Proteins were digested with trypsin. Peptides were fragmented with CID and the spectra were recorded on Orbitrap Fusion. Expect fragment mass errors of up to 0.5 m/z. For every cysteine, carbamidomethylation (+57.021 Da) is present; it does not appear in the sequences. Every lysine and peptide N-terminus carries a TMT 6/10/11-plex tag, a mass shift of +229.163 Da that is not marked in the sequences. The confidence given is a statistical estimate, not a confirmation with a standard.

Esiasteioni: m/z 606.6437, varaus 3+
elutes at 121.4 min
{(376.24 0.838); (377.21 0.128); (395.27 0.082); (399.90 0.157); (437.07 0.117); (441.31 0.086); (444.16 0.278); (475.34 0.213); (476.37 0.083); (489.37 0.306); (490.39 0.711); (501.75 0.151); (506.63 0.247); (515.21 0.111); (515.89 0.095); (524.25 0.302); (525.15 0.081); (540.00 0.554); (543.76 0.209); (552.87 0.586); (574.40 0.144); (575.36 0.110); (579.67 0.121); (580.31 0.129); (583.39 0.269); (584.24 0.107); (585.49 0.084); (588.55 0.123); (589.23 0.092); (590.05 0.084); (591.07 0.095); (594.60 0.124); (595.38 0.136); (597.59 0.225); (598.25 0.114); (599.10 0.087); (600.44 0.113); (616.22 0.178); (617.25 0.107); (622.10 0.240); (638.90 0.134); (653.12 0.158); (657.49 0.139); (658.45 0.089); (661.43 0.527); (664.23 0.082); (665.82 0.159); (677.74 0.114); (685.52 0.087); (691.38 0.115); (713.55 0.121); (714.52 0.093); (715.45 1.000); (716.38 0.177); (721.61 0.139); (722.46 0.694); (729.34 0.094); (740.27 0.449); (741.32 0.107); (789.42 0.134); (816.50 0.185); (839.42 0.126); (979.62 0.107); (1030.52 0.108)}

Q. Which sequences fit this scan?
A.
1) SSVISIYVSESM[+15.9949]DR: 0.99

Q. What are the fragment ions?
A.
ion	m/z
a_2	376.24
b_7²⁺	490.39
b_8²⁺	540.00
y_6	740.27
y_4	524.25
b_9²⁺	583.39
a_3	475.34
b_6	816.50
y_8²⁺	501.75
y_7	839.42
y_3	437.07
b_11²⁺	691.38
b_7	979.62
y_6+i	741.32
y_4+i	525.15

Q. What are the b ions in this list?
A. b6, b7, b8, b9 and b11.

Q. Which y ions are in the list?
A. y3, y4, y6, y7 and y8.

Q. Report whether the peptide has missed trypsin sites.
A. Zero.